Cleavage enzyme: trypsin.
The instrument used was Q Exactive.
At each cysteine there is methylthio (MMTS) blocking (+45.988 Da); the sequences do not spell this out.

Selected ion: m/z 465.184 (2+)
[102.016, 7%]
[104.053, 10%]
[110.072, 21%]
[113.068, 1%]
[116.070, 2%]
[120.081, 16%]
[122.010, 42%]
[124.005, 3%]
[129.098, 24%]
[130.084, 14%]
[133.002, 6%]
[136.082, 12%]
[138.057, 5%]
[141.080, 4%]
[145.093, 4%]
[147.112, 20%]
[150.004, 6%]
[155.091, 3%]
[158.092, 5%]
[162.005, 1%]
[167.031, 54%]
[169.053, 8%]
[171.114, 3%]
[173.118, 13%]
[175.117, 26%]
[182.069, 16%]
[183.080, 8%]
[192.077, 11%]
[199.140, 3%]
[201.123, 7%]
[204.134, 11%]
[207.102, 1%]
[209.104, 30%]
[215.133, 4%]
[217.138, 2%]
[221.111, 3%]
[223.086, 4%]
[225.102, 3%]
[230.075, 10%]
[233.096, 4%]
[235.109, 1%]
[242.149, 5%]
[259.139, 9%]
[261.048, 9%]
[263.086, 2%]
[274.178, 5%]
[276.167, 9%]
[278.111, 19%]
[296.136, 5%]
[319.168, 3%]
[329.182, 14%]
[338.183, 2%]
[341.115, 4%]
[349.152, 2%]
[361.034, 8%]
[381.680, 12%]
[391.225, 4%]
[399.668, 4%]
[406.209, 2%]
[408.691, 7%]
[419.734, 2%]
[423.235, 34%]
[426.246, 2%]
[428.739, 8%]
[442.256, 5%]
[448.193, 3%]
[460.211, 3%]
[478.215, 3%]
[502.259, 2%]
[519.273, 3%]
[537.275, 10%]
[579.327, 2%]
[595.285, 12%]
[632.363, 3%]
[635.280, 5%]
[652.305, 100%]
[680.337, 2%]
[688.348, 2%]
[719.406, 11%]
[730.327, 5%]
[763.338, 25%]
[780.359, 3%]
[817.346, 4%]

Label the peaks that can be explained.
147.112 is y1 +K, 537.275 is y4 +GWF, 652.305 is y5 +D, 780.359 is y6 +Q, 130.084 is y1-NH3, 519.273 is y4-H2O, 635.280 is y5-NH3, 763.338 is y6-NH3, 381.680 is y6-H2O(2+), 122.010 is a1, 120.081 is imm(F)

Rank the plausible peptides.
1. CQDGWFK (95%)

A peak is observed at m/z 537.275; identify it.
Peak at m/z 537.275, assigned y4: the last 4 residues (GWFK), charge 1+.

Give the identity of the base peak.
That's y5 at m/z 652.305, in other words the last 5 residues (DGWFK), charge 1+.